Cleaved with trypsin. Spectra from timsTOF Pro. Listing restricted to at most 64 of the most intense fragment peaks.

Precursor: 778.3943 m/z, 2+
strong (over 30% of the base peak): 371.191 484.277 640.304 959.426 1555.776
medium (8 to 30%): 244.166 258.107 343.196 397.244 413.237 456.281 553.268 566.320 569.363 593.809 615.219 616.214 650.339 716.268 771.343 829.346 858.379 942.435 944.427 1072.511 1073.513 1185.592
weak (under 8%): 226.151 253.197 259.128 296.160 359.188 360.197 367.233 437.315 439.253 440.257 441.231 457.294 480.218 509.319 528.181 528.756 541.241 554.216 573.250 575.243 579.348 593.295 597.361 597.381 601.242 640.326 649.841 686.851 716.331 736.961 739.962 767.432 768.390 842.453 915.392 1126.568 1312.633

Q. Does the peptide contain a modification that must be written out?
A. None.

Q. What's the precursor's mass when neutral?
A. It is 1554.774 Da, since (m/z − 1.00728) × 2 gives that value.

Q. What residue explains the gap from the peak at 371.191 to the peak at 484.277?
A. A gap of 113.086 fits leucine or isoleucine (L/I), residue mass 113.084.

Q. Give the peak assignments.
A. 244.166 = y(2), 359.188 = y(3), 553.268 = y(5), 640.304 = y(6), 771.343 = y(7), 858.379 = y(8), 959.426 = y(9), 480.218 = y(9)++, 1072.511 = y(10), 1185.592 = y(11), 593.295 = y(11)++, 649.841 = y(12)++, 258.107 = b(3), 371.191 = b(4), 484.277 = b(5), 597.361 = b(6), 1312.633 = b(13), 579.348 = b(6)-H2O, 767.432 = b(8)-H2O, 343.196 = a(4), 456.281 = a(5), 569.363 = a(6), 1555.776 = p, 650.339 = y(12)++ M+1

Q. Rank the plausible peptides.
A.
1. DAALLLTSMSGHDPK - firm, 99%

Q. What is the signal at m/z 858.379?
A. The ion y(8) accounts for m/z 858.379: the last 8 residues (SMSGHDPK), charge 1+.

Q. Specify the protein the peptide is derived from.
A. Glutamyl-tRNA(Gln) amidotransferase subunit A (gatA, B8GZJ5), residues 225 to 239.

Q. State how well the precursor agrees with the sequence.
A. m/z calculated: 778.3929. Resulting error: +1.8 ppm.

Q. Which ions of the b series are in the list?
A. b3, b4, b5, b6 and b13.